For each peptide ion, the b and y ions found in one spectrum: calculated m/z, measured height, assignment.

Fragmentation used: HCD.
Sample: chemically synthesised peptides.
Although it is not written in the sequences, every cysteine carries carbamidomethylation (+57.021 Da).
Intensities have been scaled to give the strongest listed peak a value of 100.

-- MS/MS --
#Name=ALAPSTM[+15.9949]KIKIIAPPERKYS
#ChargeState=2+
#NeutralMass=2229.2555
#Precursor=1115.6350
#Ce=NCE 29
peak|Product m/z|Rel. Int.|assignment
1|185.128|8|b2
2|553.309|7|y4
3|816.428|7|b8
4|876.457|94|y7
5|929.512|10|b9
6|947.495|46|y8
7|988.056|100|y17 2+
8|1023.574|26|y18 2+
9|1057.607|9|b10
10|1060.579|33|y9
11|1063.114|11|b19 2+
12|1170.692|15|b11
13|1173.663|31|y10
14|1283.776|18|b12
15|1301.758|37|y11
16|1354.813|22|b13
17|1414.842|20|y12

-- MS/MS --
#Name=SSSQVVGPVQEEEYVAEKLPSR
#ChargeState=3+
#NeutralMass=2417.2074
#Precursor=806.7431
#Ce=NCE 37
peak|Product m/z|Rel. Int.|assignment
1|175.071|48|b2
2|175.119|23|y1
3|262.103|2|b3
4|262.151|5|y2
5|359.204|100|y3
6|390.162|37|b4
7|472.288|46|y4
8|489.230|27|b5
9|588.299|3|b6
10|600.383|38|y5
11|660.843|2|y11 2+
12|725.365|3|y12 2+
13|729.425|25|y6
14|789.394|10|y13 2+
15|800.462|63|y7
16|838.928|3|y14 2+
17|887.455|11|y15 2+
18|899.531|38|y8
19|915.965|18|y16 2+
20|965.499|7|y17 2+
21|1062.594|36|y9
22|1191.637|32|y10
23|1320.679|45|y11
24|1449.722|41|y12
25|1577.781|25|y13
26|1676.849|7|y14

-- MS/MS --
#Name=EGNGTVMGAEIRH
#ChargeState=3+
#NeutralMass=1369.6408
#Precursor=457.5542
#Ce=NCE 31
peak|Product m/z|Rel. Int.|assignment
1|156.077|64|y1
2|187.071|3|b2
3|213.135|5|y3 2+
4|277.656|4|y4 2+
5|312.178|10|y2
6|313.174|10|y5 2+
7|341.685|34|y6 2+
8|407.205|56|y7 2+
9|425.262|27|y3
10|456.740|15|y8 2+
11|459.183|2|b5
12|507.263|5|y9 2+
13|535.774|6|y10 2+
14|554.305|26|y4
15|625.342|16|y5
16|682.363|100|y6
17|813.404|40|y7
18|912.472|4|y8